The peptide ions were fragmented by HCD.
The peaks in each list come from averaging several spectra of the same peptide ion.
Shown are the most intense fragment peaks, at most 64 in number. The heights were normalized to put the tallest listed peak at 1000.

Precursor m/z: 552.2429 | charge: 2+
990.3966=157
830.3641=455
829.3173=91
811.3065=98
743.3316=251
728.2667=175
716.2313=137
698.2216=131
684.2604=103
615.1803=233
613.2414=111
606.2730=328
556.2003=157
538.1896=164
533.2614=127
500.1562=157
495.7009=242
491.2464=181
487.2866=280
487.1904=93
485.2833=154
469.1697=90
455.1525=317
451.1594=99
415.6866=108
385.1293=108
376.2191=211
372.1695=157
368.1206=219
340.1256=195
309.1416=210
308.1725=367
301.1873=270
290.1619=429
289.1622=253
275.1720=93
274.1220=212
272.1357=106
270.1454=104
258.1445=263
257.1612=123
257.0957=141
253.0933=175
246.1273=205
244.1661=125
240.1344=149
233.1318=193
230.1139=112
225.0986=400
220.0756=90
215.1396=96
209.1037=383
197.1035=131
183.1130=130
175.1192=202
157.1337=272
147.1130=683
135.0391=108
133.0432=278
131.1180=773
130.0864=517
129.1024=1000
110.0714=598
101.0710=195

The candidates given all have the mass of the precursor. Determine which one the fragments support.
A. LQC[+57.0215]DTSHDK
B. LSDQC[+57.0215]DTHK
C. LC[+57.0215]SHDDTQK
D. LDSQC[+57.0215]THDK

Candidate C, LC[+57.0215]SHDDTQK. Counting the matched b and y ions gives 3 for A, 3 for B, 16 for C and 3 for D.

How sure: 99%
Fragment assignments:
| m/z | ion |
|---|---|
| 101.0710 | imm(Q) |
| 110.0714 | imm(H) |
| 129.1024 | y_1-H2O |
| 130.0864 | y_1-NH3 |
| 133.0432 | imm(C(cam)) |
| 147.1130 | y_1 |
| 246.1273 | y_4^2 |
| 257.1612 | y_2-H2O |
| 258.1445 | y_2-NH3 |
| 274.1220 | b_2 |
| 275.1720 | y_2 |
| 340.1256 | SHD internal |
| 368.1206 | HDD internal |
| 372.1695 | y_6^2 |
| 376.2191 | y_3 |
| 385.1293 | C[+57.0215]SH internal |
| 415.6866 | y_7^2 |
| 455.1525 | SHDD internal |
| 469.1697 | HDDT internal |
| 487.1904 | y_8-NH3^2 |
| 491.2464 | y_4 |
| 495.7009 | y_8^2 |
| 500.1562 | C[+57.0215]SHD internal |
| 606.2730 | y_5 |
| 613.2414 | b_5 |
| 728.2667 | b_6 |
| 743.3316 | y_6 |
| 811.3065 | b_7-H2O |
| 829.3173 | b_7 |
| 830.3641 | y_7 |
| 990.3966 | y_8 |